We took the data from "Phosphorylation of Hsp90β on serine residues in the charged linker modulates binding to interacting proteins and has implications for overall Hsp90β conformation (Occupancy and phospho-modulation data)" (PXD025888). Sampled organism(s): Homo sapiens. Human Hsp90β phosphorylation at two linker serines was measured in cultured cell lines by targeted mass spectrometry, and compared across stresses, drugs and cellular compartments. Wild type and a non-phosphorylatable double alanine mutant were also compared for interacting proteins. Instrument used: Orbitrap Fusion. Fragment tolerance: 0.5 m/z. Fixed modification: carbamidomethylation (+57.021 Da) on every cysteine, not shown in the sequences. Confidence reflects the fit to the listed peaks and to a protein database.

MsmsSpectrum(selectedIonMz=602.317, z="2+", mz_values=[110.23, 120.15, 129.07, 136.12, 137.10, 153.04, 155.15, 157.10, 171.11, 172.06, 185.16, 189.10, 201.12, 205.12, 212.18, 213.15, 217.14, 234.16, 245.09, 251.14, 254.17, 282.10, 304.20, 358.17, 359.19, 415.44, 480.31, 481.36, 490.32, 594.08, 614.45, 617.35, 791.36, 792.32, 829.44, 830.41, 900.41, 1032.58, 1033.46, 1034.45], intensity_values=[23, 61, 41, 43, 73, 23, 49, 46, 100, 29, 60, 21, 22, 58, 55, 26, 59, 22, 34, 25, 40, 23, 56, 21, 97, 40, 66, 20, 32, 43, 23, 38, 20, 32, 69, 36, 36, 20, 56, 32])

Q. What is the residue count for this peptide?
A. The peptide is 11 residues long.

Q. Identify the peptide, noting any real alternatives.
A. FGVAPDHPEVK[Label:13C(6)15N(2)] (0.99)

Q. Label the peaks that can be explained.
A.
- imm. H, 110.23
- y1-H2O+, 137.10
- y1+, 155.15
- b2+, 205.12
- y2+, 254.17
- b3+, 304.20
- y7++, 415.44
- y4+, 480.31
- y4+ iso1, 481.36
- y5+, 617.35
- y7+, 829.44
- y7+ iso1, 830.41
- y8+, 900.41

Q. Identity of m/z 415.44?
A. The ion y7++ gives the peak at m/z 415.44; it corresponds to the last 7 residues (PDHPEVK), charge 2+.

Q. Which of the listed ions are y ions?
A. y1, y2, y4, y5, y7 and y8.

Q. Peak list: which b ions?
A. b2 and b3.